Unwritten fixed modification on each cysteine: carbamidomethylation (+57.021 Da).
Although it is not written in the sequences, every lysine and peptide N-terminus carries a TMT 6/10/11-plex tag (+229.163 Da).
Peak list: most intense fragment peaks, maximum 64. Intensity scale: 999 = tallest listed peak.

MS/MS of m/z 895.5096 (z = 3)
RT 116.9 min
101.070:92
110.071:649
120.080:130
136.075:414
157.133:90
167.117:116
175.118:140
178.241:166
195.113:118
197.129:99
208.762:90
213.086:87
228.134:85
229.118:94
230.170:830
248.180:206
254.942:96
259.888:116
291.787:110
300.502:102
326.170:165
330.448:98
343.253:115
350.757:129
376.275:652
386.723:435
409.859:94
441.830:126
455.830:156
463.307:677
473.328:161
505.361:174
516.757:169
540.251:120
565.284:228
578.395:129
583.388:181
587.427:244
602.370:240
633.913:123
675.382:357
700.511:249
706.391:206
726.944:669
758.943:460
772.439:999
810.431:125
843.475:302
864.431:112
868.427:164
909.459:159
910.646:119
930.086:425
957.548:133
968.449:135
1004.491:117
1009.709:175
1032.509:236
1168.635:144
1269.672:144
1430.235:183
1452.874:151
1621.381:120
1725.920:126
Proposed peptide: KIPIVSSM[Oxidation]ADPLDAPPDSK, 0.99
Calculated mass: 2683.5075 Da | Precursor mass error: -0.2 ppm | Backbone bonds with an ion: 10 of 18 | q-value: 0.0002 | Species: Felis catus | Measured neutral mass: 2683.507 Da | Stretches of unproven order: P3-I4, S6-D10, P11-D13, P16-D17
What each peak is:
230.17  intact tag
326.17  int. DPL
350.76  b2++
376.28  y1
386.72  y5++
455.83  b4++
463.31  y2
505.36  b5++
583.39  b7-H2O++
587.43  b1
675.38  y4
700.51  b2
758.94  b10++
772.44  y5
843.48  y6
910.65  b4
1009.71  b5
1168.64  y9
1452.87  b10-CH4SO

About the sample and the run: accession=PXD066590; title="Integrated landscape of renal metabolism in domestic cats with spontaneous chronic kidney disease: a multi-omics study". Sample from Felis catus. Experimental condition: material: kidney cortex. The protease used was trypsin. The spectra were recorded on Orbitrap Fusion Lumos.